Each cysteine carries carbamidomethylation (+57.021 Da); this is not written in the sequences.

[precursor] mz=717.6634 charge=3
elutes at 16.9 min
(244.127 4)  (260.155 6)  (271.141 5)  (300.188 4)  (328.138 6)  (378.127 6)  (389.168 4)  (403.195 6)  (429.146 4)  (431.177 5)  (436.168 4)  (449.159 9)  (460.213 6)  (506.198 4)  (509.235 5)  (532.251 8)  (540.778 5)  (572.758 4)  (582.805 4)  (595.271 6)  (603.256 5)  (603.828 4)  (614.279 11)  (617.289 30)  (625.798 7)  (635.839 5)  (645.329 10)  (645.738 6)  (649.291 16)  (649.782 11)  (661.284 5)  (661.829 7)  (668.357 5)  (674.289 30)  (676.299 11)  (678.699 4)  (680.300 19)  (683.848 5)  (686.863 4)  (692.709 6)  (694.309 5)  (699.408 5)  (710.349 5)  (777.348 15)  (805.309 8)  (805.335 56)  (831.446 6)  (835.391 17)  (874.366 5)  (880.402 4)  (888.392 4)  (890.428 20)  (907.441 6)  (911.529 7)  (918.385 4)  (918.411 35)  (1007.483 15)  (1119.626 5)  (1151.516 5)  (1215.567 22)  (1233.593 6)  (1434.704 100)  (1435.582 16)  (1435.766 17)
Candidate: RGEEMAMLPETASVNDCLK (good, 90%)
Modifications: only the fixed ones; Chemical formula: C87H147N25O32S3; Calculated mass: 2149.9806 Da; Cleavages seen: 7 of 18; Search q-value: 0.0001; Source protein: KpsF/GutQ family protein (Amuc_0523, B2UNZ1); Residues: 206-224; Order not fixed by the main ion series: R1-M5, P9-E10, T11-A12, S13-V14, N15-K19
Peak assignments: 805.335: b7, 918.411: b8, 674.289: b6, 617.289: y11^2+, 1215.567: y11-H2O, 835.391: y7, 649.291: y5, 1007.483: y9, 614.279: b11-H2O^2+, 1233.593: y11, 403.195: y3-NH3, 603.256: b5, 389.168: internal ETAS, 572.758: b10^2+

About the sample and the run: Origin (species): Akkermansia muciniphila ATCC BAA-835. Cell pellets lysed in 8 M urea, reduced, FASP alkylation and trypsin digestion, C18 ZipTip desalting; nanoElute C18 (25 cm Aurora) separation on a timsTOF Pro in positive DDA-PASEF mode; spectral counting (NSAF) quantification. Experimental condition: strain: ATCC BAA-835; treatment: monoculture; medium: BHI base medium; material: cell pellet; time: 24 h. Enzyme used for proteolysis: trypsin. Data were collected on timsTOF Pro.